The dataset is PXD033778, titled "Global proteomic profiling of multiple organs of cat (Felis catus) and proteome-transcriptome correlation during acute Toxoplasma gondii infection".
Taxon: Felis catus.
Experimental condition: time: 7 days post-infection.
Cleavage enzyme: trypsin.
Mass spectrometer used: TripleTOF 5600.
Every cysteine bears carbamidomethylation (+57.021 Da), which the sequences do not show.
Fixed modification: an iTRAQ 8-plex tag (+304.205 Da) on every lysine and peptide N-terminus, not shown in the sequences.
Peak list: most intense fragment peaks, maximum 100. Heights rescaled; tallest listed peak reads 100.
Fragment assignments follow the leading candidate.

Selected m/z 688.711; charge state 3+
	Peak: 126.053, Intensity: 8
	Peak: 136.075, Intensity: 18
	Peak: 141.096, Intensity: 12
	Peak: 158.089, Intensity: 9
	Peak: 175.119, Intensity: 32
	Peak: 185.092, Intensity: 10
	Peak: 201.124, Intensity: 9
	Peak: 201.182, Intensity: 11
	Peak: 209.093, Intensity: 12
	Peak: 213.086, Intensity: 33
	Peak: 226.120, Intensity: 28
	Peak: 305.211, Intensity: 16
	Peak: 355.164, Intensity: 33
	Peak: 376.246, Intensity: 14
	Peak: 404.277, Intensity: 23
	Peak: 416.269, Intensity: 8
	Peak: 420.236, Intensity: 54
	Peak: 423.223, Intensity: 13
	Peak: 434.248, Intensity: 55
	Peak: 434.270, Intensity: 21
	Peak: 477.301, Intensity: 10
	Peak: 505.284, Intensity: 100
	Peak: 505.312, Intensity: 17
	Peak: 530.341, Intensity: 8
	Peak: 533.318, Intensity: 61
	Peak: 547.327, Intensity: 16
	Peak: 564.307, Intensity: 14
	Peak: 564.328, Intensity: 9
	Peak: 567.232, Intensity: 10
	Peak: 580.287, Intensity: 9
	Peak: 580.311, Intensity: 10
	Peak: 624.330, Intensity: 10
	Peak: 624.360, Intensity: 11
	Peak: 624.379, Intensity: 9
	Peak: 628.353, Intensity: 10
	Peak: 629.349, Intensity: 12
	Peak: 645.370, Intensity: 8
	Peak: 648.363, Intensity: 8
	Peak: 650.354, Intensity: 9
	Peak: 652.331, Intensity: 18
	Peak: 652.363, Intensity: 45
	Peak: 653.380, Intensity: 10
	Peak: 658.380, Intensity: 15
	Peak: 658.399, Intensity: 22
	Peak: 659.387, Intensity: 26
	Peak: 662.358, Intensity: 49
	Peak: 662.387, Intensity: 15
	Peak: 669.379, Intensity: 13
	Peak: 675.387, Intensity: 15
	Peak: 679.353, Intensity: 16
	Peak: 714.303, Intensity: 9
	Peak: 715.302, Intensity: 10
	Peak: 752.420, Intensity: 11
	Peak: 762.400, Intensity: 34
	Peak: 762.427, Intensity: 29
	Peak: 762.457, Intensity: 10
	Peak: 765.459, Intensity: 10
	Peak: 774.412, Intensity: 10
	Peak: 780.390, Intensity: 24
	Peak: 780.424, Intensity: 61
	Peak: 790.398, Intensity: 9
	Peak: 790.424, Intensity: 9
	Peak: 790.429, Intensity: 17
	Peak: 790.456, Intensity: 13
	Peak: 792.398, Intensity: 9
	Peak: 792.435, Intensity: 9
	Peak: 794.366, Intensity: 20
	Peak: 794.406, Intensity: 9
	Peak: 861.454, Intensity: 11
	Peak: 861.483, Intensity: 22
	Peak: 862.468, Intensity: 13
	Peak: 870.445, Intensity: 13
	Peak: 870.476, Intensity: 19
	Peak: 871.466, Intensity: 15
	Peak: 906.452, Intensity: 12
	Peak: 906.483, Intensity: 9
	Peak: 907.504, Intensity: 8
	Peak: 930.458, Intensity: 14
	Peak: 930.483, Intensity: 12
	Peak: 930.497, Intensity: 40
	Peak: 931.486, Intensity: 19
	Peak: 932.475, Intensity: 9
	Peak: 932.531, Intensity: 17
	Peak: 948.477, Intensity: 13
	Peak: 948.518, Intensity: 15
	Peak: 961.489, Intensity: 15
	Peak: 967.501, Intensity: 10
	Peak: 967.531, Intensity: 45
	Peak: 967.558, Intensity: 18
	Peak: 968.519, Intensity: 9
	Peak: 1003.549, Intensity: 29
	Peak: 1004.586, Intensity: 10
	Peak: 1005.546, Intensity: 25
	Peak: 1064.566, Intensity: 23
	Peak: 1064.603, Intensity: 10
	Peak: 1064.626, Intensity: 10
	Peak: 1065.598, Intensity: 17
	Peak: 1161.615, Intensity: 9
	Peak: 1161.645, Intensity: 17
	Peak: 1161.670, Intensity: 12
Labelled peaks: 175.12 y1; 305.21 whole tag; 420.24 b1; 533.32 b2; 547.33 y5; 629.35 y13-NH3++; 662.36 b3; 675.39 y6; 762.40 y7; 762.43 a4; 790.42 b4; 861.45 b5; 861.48 y8; 930.48 b6-H2O; 932.53 y9; 948.48 b6; 1003.55 y10
Candidates:
1) DIEQASLAAVSQSLATR (prob. 99%)
Intensity explained: 24%
Backbone bonds with an ion: 13 of 16
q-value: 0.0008
Protein match: Talin 2 (TLN2, A0ABI7ZL41)
Residues: 1676-1692
Taxon: Felis catus
Order taken from the database: S13-T16